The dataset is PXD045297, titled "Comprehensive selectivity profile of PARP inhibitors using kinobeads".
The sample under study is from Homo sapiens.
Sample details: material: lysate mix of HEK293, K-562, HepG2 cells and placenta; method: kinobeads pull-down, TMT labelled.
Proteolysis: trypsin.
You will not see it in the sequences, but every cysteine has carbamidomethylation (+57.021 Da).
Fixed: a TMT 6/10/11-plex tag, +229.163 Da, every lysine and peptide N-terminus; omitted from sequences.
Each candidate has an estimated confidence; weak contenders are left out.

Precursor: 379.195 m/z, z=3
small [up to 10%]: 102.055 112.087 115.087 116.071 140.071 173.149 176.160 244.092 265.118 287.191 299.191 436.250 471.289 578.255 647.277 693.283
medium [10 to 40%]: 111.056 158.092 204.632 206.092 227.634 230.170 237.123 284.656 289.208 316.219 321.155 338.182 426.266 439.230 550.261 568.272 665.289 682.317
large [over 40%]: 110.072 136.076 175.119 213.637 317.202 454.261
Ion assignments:
102.055,Imm-E
110.072,Imm-H
112.087,Imm-R-NH3
136.076,Imm-Y
158.092,y1-NH3
175.119,y1
227.634,b2++
230.170,intact tag
237.123,int. TY-CO
244.092,int. NE
265.118,int. TY
284.656,b3++
289.208,a1
317.202,b1
321.155,y2-NH3
338.182,y2
426.266,a2
436.250,b2-H2O
439.230,y3
454.261,b2
550.261,y4-H2O
568.272,y4
665.289,y5-NH3
682.317,y5
Ranked matches:
- SHNETYR - 0.99
Molecular formula: C45[13C]4H75N14[15N]O16
Monoisotopic mass: 1134.5621 Da
Intensity explained: 71%
Cleavages seen: 6 of 6
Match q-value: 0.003
Protein: Aurora kinase B (AURKB, Q96GD4)
Position in protein: 277-283
Protein's organism: Homo sapiens
Observed mass: 1134.563 Da